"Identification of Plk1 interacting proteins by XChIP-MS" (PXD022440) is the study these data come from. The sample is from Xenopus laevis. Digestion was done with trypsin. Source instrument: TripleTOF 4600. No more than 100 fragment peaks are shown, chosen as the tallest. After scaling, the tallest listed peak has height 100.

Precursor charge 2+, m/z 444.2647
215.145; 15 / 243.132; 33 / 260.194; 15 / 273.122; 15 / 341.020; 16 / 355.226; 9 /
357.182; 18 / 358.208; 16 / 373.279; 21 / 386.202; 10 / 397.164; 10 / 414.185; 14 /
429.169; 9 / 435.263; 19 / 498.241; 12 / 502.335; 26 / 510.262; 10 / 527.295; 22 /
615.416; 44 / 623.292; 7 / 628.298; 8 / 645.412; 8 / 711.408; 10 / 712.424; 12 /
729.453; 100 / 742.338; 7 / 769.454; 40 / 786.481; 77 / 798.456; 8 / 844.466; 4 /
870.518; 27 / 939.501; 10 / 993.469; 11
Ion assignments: {"internal LE": 243.132, "y2": 260.194, "b3": 273.122, "a4": 358.208, "y3": 373.279, "b4": 386.202, "precursor-H2O^2": 435.263, "y5": 615.416, "y6-NH3": 712.424, "y6": 729.453, "y7-NH3": 769.454, "y7": 786.481}
Assignment: TGNLELIK
ID confidence: confident, 99%
Molecular formula: C39H70N10O13
Precursor mass error: +2.8 ppm
Cleavages seen: 6 of 7
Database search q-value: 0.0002
From protein: LOC100127340 protein (mrps35.L, A9JS90)
Organism: Xenopus laevis
Precursor neutral mass: 886.515 Da